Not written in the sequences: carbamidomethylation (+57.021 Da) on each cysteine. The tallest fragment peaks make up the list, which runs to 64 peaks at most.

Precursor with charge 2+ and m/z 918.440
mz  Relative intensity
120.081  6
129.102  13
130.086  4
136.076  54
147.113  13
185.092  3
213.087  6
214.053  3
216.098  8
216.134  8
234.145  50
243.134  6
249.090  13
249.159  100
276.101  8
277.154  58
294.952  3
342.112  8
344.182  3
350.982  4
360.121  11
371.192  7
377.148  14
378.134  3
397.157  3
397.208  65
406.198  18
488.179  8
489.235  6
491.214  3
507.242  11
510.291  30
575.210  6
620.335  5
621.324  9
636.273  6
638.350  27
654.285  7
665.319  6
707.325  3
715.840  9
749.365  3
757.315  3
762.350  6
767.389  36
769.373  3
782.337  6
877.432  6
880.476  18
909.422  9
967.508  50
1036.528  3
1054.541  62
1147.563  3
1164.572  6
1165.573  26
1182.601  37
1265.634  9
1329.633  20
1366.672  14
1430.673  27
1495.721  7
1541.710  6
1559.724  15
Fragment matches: {"129.102": "y1-H2O", "130.086": "y1-NH3", "136.076": "Y immonium", "147.113": "y1", "216.098": "internal QS", "216.134": "y2-H2O", "234.145": "y2", "243.134": "internal LE", "249.090": "internal TM[Oxidation]", "249.159": "a2", "276.101": "internal M[Oxidation]Q", "277.154": "b2", "344.182": "internal LET", "360.121": "internal ETM[Oxidation]-H2O", "371.192": "internal LEQ", "377.148": "internal TM[Oxidation]Q", "378.134": "internal ETM[Oxidation]", "397.208": "y3", "406.198": "b3", "489.235": "b4-H2O", "491.214": "internal LETM[Oxidation]", "507.242": "b4", "510.291": "y4", "620.335": "y5-H2O", "621.324": "y5-NH3", "636.273": "b5-H2O", "638.350": "y5", "654.285": "b5", "665.319": "y11²⁺", "707.325": "y12-NH3²⁺", "715.840": "y12²⁺", "767.389": "y6", "782.337": "b6", "880.476": "y7", "967.508": "y8", "1036.528": "y9-H2O", "1054.541": "y9", "1165.573": "y10-NH3", "1182.601": "y10", "1265.634": "y11-CH4SO", "1329.633": "y11", "1430.673": "y12", "1495.721": "y13-CH4SO", "1541.710": "y13-H2O", "1559.724": "y13"}
Ranking:
#1 YLETM[Oxidation]QSSLEQLYSK, probability 99%
PTMs: oxidation on M5
Molecular formula: C80H126N18O29S
Intensity explained: 90%
Protein: DNA polymerase subunit gamma-2 (POLG2, Q9UHN1)
Protein positions: 417-431
Observed mass: 1834.865 Da
Residues the ladder does not order: Y1-L2

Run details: The sample material stems from Homo sapiens. The experiment used HCD for fragmentation.